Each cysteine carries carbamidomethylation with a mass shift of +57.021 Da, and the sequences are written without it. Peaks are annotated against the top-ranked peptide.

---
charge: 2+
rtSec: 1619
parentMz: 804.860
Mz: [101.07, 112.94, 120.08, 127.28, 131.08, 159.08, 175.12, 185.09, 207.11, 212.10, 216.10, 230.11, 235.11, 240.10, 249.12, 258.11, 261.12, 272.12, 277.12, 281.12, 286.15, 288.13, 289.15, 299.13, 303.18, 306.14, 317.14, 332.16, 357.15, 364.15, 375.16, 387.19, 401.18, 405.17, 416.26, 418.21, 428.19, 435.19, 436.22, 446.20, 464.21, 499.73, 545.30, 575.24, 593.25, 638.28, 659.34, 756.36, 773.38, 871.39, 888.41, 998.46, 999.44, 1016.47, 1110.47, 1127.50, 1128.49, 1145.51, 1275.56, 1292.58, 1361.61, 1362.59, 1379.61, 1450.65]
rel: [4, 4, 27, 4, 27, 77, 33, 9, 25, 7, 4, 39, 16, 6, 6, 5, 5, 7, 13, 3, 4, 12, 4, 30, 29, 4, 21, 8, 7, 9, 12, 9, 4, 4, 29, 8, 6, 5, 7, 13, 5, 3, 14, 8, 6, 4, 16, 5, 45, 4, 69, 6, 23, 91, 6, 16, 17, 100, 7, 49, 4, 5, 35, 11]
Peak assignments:
- y9+, 1145.51
- y8+, 1016.47
- b2+, 159.08
- y7+, 888.41
- y10+, 1292.58
- y6+, 773.38
- b3+, 230.11
- y11+, 1379.61
- y1+, 175.12
- b4-H2O+, 299.13
- y3+, 416.26
- y2+, 303.18
- a2+, 131.08
- Imm-F, 120.08
- int SF-CO, 207.11
- y8-NH3+, 999.44
- b4+, 317.14
- y9-NH3+, 1128.49
- y5+, 659.34
- int SF, 235.11
- y9-H2O+, 1127.50
- y4+, 545.30
- int FE, 277.12
- b5-H2O+, 446.20
- int ASF-H2O, 288.13
- y12+, 1450.65
- int SFE, 364.15
- b6-H2O+, 575.24
- a5+, 436.22
- b3-H2O+, 212.10
- y10-NH3+, 1275.56
- y8-H2O+, 998.46
- b6+, 593.25
- int EQ-H2O, 240.10
- int FE-CO, 249.12
- y11-NH3+, 1362.59
- int EQ, 258.11
- b5+, 464.21
- y6-NH3+, 756.36
- int ASFE, 435.19
- y7-NH3+, 871.39
- int FEQ, 405.17
- y11-H2O+, 1361.61
- y2-NH3+, 286.15
- a4+, 289.15
- y10-NH3++, 638.28
- int ASF, 306.14
- Imm-Q, 101.07
- y8-H2O++, 499.73
Top hit: SAASFEQDNNELQR
How sure: 0.99
Matched intensity: 91%
Bonds covered: 12 of 13
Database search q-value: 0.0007
Precursor neutral mass: 1607.705 Da

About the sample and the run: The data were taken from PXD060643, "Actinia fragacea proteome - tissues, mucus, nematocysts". The biological source of the sample is Actinia fragacea. Sample conditions: extract: SDT buffer protein extract, trypsin digest. Proteins were proteolysed with trypsin. Run on Q Exactive HF, fragmented with HCD.